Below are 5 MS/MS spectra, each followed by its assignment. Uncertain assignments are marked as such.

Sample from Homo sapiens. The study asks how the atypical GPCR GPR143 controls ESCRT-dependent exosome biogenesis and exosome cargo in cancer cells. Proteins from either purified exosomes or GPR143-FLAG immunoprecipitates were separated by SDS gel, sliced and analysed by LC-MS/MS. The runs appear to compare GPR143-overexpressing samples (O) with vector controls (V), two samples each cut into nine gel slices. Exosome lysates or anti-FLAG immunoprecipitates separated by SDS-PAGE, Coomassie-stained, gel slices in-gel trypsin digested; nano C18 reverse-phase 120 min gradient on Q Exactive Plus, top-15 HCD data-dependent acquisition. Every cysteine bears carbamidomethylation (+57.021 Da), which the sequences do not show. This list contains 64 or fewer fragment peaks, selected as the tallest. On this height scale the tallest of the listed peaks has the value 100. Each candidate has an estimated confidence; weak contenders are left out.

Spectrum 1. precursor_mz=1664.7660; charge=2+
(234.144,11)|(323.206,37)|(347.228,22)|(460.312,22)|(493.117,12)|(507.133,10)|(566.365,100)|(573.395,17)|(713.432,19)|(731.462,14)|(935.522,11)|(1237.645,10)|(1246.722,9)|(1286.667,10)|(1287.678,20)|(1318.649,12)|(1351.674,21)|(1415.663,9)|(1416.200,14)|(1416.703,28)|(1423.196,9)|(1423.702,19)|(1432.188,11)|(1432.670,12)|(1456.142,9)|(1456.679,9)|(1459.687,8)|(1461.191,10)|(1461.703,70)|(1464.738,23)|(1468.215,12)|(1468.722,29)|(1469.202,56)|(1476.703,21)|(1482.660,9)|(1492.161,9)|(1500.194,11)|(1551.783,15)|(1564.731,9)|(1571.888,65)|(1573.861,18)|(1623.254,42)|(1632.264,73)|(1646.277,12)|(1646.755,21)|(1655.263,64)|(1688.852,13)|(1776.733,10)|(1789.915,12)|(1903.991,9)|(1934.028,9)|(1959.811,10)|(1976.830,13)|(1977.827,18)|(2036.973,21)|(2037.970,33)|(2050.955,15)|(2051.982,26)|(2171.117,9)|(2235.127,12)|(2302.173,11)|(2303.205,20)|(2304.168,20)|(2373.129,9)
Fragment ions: no ion series assigned
Rank 1: unknown

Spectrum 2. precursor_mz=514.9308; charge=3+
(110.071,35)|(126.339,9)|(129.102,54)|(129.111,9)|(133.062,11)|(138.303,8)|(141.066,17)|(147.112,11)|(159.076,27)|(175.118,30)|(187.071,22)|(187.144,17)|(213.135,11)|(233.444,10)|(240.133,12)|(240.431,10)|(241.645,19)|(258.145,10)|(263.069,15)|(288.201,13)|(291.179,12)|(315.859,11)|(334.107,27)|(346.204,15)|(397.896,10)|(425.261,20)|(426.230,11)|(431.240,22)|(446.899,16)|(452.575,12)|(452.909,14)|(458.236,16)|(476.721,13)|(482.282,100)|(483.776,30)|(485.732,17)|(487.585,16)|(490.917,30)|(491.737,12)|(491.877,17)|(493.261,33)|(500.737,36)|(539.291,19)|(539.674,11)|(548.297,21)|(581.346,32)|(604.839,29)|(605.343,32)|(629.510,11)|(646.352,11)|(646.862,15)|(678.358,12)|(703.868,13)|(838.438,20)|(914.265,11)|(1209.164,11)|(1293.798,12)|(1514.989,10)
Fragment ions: y1 = 175.12; y2 = 288.20; y3 = 425.26; y3^2 = 213.14; y4 = 482.28; y4^2 = 241.65; y5 = 581.35; y5^2 = 291.18; y8^2 = 483.78; y9^2 = 548.30; y10^2 = 604.84; y11^2 = 678.36; y11^3 = 452.58; y12^3 = 490.92; b2 = 187.07; b3 = 334.11; y9-H2O^2 = 539.29; y11-CH4SO^2 = 646.35; a2 = 159.08; prec-CH4SO^3 = 493.26; EK-H2O internal = 240.13; EK internal = 258.15; DM(ox) internal = 263.07; immonium H = 110.07; immonium R = 129.11; y11^3 13C = 452.91; y10^2 13C = 605.34; y11-CH4SO^2 13C = 646.86
Rank 1: ADM(ox)LEKEQVGHIR with an M+1 precursor
Posterior probability: 0.99
Elemental formula: C64H108N20O22S

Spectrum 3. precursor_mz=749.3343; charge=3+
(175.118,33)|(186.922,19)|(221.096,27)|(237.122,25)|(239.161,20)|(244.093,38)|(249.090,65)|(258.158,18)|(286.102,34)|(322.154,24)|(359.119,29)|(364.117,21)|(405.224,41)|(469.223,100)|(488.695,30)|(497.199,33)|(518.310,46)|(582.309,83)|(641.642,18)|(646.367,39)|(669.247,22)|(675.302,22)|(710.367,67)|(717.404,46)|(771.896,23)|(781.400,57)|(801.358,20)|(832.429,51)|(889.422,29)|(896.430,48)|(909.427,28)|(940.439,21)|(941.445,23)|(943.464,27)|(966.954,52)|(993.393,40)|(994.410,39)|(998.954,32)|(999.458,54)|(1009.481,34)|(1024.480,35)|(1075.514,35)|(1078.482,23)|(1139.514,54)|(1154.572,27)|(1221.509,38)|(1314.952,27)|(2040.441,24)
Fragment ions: y1 = 175.12; y2 = 322.15; y3 = 469.22; y4 = 582.31; y5 = 710.37; y6 = 781.40; y7 = 896.43; y8 = 1024.48; y9 = 1139.51; y15^2 = 941.45; y16^2 = 998.95; b2 = 249.09; b3 = 364.12; b8 = 993.39; b8^2 = 497.20; b10 = 1221.51; y2-CH4SO = 258.16; y3-CH4SO = 405.22; y4-CH4SO = 518.31; y5-CH4SO = 646.37; y6-CH4SO = 717.40; y7-CH4SO = 832.43; y9-CH4SO = 1075.51; y16-CH4SO^2 = 966.95; b8-NH3^2 = 488.70; a2 = 221.10; DQ internal = 244.09; DQD internal = 359.12; b8 13C = 994.41; y16^2 13C = 999.46
Rank 1: M(ox)TDTERDQIDQDAQIFM(ox)R with an M+1 precursor
Posterior probability: 0.99
Elemental formula: C90H145N27O36S2

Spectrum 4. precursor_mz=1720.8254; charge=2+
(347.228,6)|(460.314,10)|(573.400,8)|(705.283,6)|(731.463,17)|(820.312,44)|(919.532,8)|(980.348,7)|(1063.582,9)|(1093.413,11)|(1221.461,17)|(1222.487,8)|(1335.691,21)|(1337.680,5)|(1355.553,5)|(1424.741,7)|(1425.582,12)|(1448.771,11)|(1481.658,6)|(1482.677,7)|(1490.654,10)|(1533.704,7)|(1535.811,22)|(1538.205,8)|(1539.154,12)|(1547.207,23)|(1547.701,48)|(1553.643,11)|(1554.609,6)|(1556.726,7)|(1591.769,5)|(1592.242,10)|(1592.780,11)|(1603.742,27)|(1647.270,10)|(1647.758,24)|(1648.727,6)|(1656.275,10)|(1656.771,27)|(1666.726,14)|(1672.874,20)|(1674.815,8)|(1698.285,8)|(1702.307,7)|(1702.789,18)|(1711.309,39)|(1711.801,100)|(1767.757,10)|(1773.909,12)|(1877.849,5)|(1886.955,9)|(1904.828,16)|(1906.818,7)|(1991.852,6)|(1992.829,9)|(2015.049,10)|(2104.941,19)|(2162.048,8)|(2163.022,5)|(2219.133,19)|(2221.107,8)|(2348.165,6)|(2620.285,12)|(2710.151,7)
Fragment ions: y3 = 347.23; y4 = 460.31; y5 = 573.40; y7 = 731.46; y9 = 919.53; y11 = 1063.58; y15 = 1335.69; y16 = 1448.77; y17 = 1535.81; y18 = 1672.87; y19 = 1773.91; y20 = 1886.96; y21 = 2015.05; y23 = 2219.13; y26 = 2620.29; y31^2 = 1591.77; y32^2 = 1656.28; b6 = 705.28; b7 = 820.31; b8 = 980.35; b9 = 1093.41; b10 = 1221.46; b12 = 1425.58; b13 = 1553.64; b14 = 1666.73; b15 = 1767.76; b16 = 1904.83; b17 = 1991.85; b18 = 2104.94; b29^2 = 1490.65; b30^2 = 1547.21; b31^2 = 1603.74; b32^2 = 1647.27; y29-H2O^2 = 1482.68; y30-NH3^2 = 1547.70; y32-NH3^2 = 1647.76; b14-H2O = 1648.73; b29-H2O^2 = 1481.66; b30-H2O^2 = 1538.21; prec-H2O^2 = 1711.31; prec-NH3^2 = 1711.80; y32^2 13C = 1656.77; b17 13C = 1992.83
Rank 1: KEAESCDCLQGFQLTHSLGGGTGSGMGTLLLSK with an M+1 precursor
Posterior probability: 0.50
Also possible: KEAESCDCLQGFQLTHSLGGGTGSGMGTLLISK with an M+1 precursor (prob. 0.50)

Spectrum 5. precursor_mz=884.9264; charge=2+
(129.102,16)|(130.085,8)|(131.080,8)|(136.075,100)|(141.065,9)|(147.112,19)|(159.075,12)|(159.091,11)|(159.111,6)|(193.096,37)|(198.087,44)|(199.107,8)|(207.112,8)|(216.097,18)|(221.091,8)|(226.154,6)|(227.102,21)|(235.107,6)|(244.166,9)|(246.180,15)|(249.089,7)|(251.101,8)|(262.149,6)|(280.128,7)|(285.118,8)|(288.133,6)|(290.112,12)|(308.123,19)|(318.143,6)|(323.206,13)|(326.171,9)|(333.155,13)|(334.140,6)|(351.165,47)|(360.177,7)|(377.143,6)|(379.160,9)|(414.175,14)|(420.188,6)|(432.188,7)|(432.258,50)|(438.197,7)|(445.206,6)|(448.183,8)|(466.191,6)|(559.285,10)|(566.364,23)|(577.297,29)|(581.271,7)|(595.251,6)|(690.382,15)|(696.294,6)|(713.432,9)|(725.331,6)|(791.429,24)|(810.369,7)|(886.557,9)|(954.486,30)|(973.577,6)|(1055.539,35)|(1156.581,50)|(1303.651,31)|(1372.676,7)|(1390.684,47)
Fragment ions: no ion series assigned
Rank 1: unassigned